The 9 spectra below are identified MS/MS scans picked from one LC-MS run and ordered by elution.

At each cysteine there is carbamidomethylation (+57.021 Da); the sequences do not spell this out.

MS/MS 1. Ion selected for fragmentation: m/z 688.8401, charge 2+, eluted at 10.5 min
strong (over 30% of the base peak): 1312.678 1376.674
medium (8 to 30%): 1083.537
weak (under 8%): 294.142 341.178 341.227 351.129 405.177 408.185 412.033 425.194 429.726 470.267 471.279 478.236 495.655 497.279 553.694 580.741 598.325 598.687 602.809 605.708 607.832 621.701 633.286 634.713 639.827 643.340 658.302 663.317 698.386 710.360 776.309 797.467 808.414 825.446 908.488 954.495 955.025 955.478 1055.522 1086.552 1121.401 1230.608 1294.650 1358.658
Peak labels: 294.142 = y2 | 341.227 = b3 | 405.177 = y3-18 | 470.267 = b4 | 598.325 = b5 | 633.286 = y5-18 | 808.414 = b7-17 | 825.446 = b7 | 954.495 = b8 | 1083.537 = b9 | 1376.674 = p
First choice: RALEQQVEEM(+15.99)K
Chance of being right: 0.90
Share of listed intensity explained: 59%
Observed mass: 1375.666 Da
Order taken from the database: R1-L3, Q6-V7, M10-K11

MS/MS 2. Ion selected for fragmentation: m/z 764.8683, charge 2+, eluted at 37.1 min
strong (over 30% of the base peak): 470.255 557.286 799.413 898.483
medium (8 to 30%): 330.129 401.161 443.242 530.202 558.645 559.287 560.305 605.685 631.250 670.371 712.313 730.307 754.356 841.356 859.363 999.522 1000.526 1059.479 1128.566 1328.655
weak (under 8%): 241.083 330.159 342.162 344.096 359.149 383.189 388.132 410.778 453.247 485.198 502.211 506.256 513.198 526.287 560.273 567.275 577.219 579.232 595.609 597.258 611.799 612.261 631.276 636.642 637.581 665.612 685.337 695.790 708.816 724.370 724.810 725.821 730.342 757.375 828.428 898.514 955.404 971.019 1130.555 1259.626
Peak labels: 401.161 = b4 | 443.242 = int(TVEL) | 470.255 = y4 | 502.211 = a5 | 530.202 = b5 | 557.286 = y5 | 631.250 = b6 | 670.371 = y6 | 712.313 = b7-18 | 730.307 = b7 | 799.413 = y7 | 841.356 = b8-18 | 859.363 = b8 | 898.483 = y8 | 999.522 = y9 | 1000.526 = y9+i | 1059.479 = b10 | 1128.566 = y10 | 1328.655 = y12
First choice: AEAEETVELSPPEK
Chance of being right: 0.99
Share of listed intensity explained: 61%
Observed mass: 1527.722 Da
Order taken from the database: A1-E2, A3-E4, P11-K14

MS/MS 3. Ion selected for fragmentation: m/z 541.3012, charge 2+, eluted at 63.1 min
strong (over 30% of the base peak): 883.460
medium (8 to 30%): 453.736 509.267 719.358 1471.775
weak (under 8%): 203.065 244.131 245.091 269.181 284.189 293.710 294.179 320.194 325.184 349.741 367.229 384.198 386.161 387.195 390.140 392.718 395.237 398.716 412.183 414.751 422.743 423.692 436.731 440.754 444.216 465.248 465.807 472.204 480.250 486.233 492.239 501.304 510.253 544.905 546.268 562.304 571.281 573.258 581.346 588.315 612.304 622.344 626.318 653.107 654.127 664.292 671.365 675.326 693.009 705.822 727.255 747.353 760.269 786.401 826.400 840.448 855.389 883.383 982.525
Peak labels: 294.179 = y2 | 492.239 = y4-17 | 509.267 = y4 | 622.344 = y5 | 719.358 = y6-17 | 883.460 = y7 | 982.525 = y8
First choice: VVFNLNTFK
Chance of being right: 0.99
Share of listed intensity explained: 38%
Observed mass: 1080.588 Da
Order taken from the database: F3-N4, N6-T7, F8-K9

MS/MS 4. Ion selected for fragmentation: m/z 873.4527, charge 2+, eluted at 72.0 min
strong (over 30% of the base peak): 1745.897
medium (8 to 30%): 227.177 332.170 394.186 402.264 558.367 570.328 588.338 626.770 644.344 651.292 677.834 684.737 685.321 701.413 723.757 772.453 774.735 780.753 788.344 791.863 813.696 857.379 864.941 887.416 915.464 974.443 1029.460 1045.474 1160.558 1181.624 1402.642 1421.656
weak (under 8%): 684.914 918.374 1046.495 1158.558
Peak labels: 227.177 = b2 | 570.328 = b5-18 | 588.338 = b5 | 651.292 = y6 | 701.413 = b6 | 772.453 = b7 | 788.344 = y7 | 864.941 = p-17(2+) | 887.416 = y8 | 974.443 = y9 | 1045.474 = y10 | 1158.558 = y11 | 1402.642 = y13-18 | 1745.897 = p
First choice: LLVDFLASVHSTDNSK
Chance of being right: 0.90
Share of listed intensity explained: 52%
Observed mass: 1744.891 Da
Order taken from the database: V3-F5, S11-K16

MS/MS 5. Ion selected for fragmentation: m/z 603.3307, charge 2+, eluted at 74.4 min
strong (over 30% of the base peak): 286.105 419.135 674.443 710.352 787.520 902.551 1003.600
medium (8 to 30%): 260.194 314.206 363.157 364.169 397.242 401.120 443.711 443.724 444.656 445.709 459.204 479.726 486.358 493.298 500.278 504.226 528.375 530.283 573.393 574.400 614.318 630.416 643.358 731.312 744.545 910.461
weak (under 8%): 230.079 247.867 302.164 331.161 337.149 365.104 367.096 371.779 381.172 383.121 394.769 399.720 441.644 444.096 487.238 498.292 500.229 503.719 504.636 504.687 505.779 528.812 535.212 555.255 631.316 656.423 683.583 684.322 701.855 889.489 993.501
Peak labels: 260.194 = y2 | 286.105 = b3-18 | 314.206 = int(SIL) | 401.120 = b4-18 | 419.135 = b4 | 486.358 = y4 | 493.298 = y9-18(2+) | 573.393 = y5 | 656.423 = y6-18 | 674.443 = y6 | 787.520 = y7 | 902.551 = y8 | 1003.600 = y9
First choice: DSTDITSILLK
Chance of being right: 0.99
Share of listed intensity explained: 49%
Observed mass: 1204.647 Da
Order taken from the database: D1-S2, L10-K11

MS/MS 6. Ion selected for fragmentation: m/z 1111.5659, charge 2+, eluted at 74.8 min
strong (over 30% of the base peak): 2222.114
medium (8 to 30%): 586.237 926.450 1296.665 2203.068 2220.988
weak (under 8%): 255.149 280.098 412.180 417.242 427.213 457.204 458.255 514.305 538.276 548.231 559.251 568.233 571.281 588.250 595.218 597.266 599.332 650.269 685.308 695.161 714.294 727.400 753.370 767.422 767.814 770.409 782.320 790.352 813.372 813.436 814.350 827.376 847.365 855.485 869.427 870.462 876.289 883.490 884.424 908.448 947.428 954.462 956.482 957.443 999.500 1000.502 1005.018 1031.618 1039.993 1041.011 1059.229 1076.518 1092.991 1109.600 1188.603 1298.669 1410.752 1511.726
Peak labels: 427.213 = int(PSLE) | 457.204 = b6 | 458.255 = y4 | 568.233 = b7-18 | 586.237 = b7 | 685.308 = b8 | 813.372 = b9 | 813.436 = y8 | 870.462 = y9 | 908.448 = b10-18 | 926.450 = b10 | 999.500 = y10 | 1000.502 = y10+i | 1296.665 = y13 | 2222.114 = p
First choice: VDGGGAEVQLPSLEGGLNAPDVK
Chance of being right: 0.90
Share of listed intensity explained: 64%
Observed mass: 2221.117 Da
Order taken from the database: V1-A6, P11-L13, G16-A19, P20-K23

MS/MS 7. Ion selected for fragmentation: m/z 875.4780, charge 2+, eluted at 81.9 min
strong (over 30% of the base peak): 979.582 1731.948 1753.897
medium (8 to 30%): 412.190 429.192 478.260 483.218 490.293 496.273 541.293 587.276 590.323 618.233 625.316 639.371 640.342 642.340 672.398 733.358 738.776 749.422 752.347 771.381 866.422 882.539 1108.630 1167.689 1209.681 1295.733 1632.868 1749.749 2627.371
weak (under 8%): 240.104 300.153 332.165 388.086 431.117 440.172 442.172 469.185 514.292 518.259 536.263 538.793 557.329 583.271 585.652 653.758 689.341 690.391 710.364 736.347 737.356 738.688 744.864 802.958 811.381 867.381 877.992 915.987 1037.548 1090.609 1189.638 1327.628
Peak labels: 300.153 = int(ELG) | 490.293 = y9(2+) | 541.293 = b5 | 625.316 = b6-17 | 642.340 = b6 | 672.398 = y6 | 690.391 = y13(2+) | 771.381 = b7 | 802.958 = y15-17(2+) | 882.539 = y8 | 979.582 = y9 | 1090.609 = y10-18 | 1108.630 = y10 | 1209.681 = y11 | 1632.868 = b15
First choice: QELGITEPPLRVEGLV
Chance of being right: 0.90
Share of listed intensity explained: 35%
Observed mass: 1748.941 Da
Order taken from the database: Q1-L3, G4-I5, P9-L10, R11-L15

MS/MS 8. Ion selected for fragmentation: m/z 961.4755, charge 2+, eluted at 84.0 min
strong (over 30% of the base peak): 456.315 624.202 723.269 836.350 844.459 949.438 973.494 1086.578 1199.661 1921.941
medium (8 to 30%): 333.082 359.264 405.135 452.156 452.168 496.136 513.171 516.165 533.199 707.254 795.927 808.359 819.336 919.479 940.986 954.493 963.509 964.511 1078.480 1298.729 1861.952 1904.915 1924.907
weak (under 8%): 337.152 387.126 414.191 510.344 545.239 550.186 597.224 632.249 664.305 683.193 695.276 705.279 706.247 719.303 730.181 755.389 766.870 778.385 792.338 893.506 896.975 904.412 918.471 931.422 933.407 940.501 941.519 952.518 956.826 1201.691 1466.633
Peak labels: 333.082 = b3 | 359.264 = y3 | 452.156 = int(CYQ) | 456.315 = y4 | 624.202 = b5 | 695.276 = a6 | 706.247 = b6-17 | 723.269 = b6 | 808.359 = a7 | 819.336 = b7-17 | 836.350 = b7 | 844.459 = y7 | 931.422 = b8-18 | 949.438 = b8 | 973.494 = y8 | 1078.480 = b9 | 1086.578 = y9 | 1199.661 = y10 | 1298.729 = y11 | 1466.633 = b12
First choice: GDCYQVLIEDCIPVLK
Chance of being right: 0.90
Share of listed intensity explained: 62%
Observed mass: 1920.936 Da
Order taken from the database: G1-C3, Y4-Q5, D10-I12, V14-K16

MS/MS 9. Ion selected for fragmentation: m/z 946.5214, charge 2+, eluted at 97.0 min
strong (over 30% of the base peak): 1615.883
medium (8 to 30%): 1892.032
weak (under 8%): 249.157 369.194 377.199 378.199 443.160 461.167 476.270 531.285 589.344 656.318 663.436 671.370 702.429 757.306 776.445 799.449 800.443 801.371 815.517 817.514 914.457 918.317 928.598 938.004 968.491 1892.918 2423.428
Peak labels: 249.157 = a2 | 377.199 = y3 | 461.167 = int(PDTM(+15.99)) | 476.270 = y4 | 589.344 = y5 | 702.429 = y6 | 815.517 = y7 | 928.598 = y8 | 938.004 = p-17(2+) | 1615.883 = y14 | 1892.032 = p
First choice: YIPDTM(+15.99)NLILLLVTEK
Chance of being right: 0.90
Share of listed intensity explained: 82%
Observed mass: 1891.028 Da
Order taken from the database: Y1-I2, P3-L8, T14-K16

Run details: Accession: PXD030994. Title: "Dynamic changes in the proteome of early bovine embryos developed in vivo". organism=Bos taurus. Protease: trypsin. The instrument in this experiment was timsTOF Pro.